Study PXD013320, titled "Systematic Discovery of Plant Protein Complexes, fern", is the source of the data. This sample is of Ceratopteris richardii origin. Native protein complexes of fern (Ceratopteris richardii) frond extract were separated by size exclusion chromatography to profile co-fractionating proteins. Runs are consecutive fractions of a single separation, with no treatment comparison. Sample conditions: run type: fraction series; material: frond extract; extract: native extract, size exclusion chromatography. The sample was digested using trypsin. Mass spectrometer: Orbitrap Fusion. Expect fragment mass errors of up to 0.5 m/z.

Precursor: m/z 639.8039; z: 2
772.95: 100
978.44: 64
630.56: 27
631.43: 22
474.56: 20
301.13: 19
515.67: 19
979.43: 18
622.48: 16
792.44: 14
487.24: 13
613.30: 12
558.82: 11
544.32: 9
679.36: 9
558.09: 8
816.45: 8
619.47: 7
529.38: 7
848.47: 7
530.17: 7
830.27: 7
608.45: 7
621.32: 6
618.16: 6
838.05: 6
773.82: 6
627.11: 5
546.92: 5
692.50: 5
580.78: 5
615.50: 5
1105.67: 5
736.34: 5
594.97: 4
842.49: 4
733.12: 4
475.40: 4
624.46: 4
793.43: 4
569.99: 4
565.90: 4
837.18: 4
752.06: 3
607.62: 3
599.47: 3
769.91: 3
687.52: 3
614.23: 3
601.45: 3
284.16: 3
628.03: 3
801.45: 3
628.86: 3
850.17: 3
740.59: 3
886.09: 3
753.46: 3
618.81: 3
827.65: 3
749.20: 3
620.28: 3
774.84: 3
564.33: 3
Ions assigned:
679.36 y5
792.44 y6 +L
978.44 y7 +W
301.13 b2 +YH
487.24 b3 +W
842.49 b6 +LQN
793.43 y6+i
979.43 y7+i
Candidate: YHWLQNFDR (prob. 0.95)
Monoisotopic mass: 1277.5942 Da
Precursor error: -0.7 ppm
Matched intensity: 25%
Bonds covered: 4 of 8
Protein: 1,4-alpha-glucan branching enzyme (KP509_17G017100, A0A8T2SVY4)
Position in protein: 718-726
Protein's organism: Ceratopteris richardii